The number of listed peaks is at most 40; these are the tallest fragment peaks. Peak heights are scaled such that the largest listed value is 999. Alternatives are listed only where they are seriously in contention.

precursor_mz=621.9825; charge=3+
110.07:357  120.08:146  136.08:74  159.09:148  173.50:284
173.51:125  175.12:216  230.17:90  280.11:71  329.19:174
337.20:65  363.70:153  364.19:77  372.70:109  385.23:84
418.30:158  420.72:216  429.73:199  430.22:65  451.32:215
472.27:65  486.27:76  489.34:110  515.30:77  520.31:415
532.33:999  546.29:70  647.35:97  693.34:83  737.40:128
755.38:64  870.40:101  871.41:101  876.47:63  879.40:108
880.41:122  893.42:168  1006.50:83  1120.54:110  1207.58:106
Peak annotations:
mz,ion
532.33,y4
520.31,b2
110.07,H immonium
420.72,b5-18^2
175.12,y1
429.73,b5^2
329.19,b3^2
893.42,y7
363.70,b4-18^2
120.08,F immonium
1120.54,y9
372.70,b4^2
1207.58,y10
647.35,y5
1006.50,y8
364.19,b4-17^2
515.30,y4-17
486.27,b6^2
Best candidate: [TMTpro]-TNHSNIMDDPFIR
Confidence: near certain, 99%
Other possibilities: none
PTMs: a TMTpro tag on the N-terminus | Molecular formula: C74[13C]7H127N21[15N]2O25S | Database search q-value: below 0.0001 | Source protein: COP9 signalosome complex subunit 2 (Cops2, P61202) | Position in protein: 332-344 | Organism: Mus musculus | Observed mass: 1862.926 Da

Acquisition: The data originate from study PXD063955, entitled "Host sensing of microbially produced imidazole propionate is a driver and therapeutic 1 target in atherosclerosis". The biological source of the sample is Mus musculus. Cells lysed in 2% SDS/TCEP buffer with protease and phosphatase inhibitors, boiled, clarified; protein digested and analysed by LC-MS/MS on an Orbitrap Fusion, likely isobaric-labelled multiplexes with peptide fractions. The protein sample was treated with trypsin for digestion. Spectra were acquired by HCD fragmentation; the instrument was Orbitrap Fusion.